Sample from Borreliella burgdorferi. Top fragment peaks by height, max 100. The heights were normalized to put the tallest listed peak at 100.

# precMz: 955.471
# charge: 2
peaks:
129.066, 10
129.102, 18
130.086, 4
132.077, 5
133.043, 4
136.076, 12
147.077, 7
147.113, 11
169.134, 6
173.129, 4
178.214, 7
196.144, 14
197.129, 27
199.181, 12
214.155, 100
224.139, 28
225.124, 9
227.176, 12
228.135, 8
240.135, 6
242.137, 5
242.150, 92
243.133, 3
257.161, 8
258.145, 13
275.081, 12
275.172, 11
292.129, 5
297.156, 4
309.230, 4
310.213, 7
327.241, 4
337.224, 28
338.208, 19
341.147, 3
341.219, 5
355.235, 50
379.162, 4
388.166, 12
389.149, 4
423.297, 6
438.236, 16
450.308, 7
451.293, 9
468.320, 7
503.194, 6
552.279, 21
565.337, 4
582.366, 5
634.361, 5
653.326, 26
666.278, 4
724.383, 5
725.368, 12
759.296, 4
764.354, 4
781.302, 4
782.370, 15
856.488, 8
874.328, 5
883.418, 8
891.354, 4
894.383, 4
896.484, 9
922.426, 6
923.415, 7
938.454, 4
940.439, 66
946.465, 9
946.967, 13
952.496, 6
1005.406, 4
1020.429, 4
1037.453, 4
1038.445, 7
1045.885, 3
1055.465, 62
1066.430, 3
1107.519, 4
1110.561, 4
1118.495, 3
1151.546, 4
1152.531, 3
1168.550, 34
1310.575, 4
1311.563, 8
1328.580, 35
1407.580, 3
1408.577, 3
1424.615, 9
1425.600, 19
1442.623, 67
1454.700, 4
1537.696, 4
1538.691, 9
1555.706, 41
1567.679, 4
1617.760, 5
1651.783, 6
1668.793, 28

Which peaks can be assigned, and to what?
y1+ +K (147.113), y2+ +Q (275.172), y3+ +Y (438.236), y4+ +N (552.279), y5+ +T (653.326), y6+ +E (782.370), y7+ +T (883.418), y8+ +G (940.439), y9+ +D (1055.465), y10+ +L (1168.550), y11+ +C[Carbamidomethyl] (1328.580), y12+ +N (1442.623), y13+ +I (1555.706), y14+ +I (1668.793), b2+ +QI (242.150), b3+ +I (355.235), b4+ +I (468.320), b5+ +N (582.366), y1-H2O+ (129.102), y1-NH3+ (130.086), y2-H2O+ (257.161), y2-NH3+ (258.145), y6-H2O+ (764.354), y8-H2O+ (922.426), y8-NH3+ (923.415), y9-H2O+ (1037.453), y9-NH3+ (1038.445), y11-H2O+ (1310.575), y11-NH3+ (1311.563), y12-H2O+ (1424.615), y12-NH3+ (1425.600), y13-H2O+ (1537.696), y13-NH3+ (1538.691), b2-H2O+ (224.139), b2-NH3+ (225.124), b3-H2O+ (337.224), b3-NH3+ (338.208), b4-H2O+ (450.308), b4-NH3+ (451.293), b5-NH3+ (565.337), b6-H2O+ (724.383), b6-NH3+ (725.368), b8-H2O+ (952.496), b10-H2O+ (1110.561), b13-H2O+ (1454.700), b14-H2O+ (1617.760), a2+ (214.155), a3+ (327.241), precursor-H2O++ (946.465), precursor-NH3++ (946.967), int II-CO (199.181), int II (227.176), int IN (228.135), int NC[Carbamidomethyl] (275.081), int YQ (292.129), int IIN (341.219), int TNY (379.162), int INC[Carbamidomethyl] (388.166), int C[Carbamidomethyl]LD (389.149), int NC[Carbamidomethyl]LD (503.194), imm C(cam) (133.043), imm Y (136.076)

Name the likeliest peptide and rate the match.
QIIINC[Carbamidomethyl]LDGTETNYQK
Confidence in the match: 0.99

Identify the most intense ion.
m/z 214.155 is due to a2+, that is, the first 2 residues (QI), charge 1+, minus CO.

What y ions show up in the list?
y1, y2, y3, y4, y5, y6, y7, y8, y9, y10, y11, y12, y13 and y14.

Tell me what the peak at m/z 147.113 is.
Assignment for m/z 147.113: y1+, i.e. the last residue (K), charge 1+.